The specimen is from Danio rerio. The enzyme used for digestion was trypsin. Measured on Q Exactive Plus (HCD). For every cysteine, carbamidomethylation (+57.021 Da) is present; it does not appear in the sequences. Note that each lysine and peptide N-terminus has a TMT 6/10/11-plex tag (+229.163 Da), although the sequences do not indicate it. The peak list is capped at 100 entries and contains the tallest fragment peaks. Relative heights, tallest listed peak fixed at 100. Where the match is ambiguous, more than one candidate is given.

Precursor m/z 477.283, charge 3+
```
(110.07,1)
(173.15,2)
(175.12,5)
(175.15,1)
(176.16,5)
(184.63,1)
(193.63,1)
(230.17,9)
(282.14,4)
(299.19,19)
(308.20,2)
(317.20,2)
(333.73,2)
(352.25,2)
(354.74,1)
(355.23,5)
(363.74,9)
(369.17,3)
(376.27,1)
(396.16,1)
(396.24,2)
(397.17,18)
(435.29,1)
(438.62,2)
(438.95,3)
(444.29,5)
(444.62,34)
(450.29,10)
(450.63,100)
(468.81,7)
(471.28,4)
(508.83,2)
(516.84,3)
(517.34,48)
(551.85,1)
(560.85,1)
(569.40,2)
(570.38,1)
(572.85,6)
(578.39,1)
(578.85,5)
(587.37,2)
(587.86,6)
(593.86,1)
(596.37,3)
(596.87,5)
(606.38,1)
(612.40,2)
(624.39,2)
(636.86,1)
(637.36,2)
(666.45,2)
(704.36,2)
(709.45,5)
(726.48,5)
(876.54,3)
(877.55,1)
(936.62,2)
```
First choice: S(+79.97)PPIPPKR
Confidence: 0.98
PTMs: phosphorylation on S1 | Theoretical neutral mass: 1428.8260 Da | Share of listed intensity explained: 44% | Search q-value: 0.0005 | From protein: Phosphatase and actin regulator 4A (phactr4a, F1QIC4) | Neutral mass: 1428.827 Da | Residues the ladder does not order: P3-I4, P5-K7
Peak annotations:
175.12	y(1)
726.48	y(4)
363.74	y(4)^2+
936.62	y(6)
468.81	y(6)^2+
517.34	y(7)^2+
397.17	b(1)
704.36	b(4)
612.40	y(3)-NH3
709.45	y(4)-NH3
355.23	y(4)-NH3^2+
508.83	y(7)-NH3^2+
396.24	b(2)-H3PO4
606.38	b(4)-H3PO4
369.17	a(1)
444.62	p-H3PO4^3+
471.28	p-H2O^3+
308.20	internal PPI
230.17	whole tag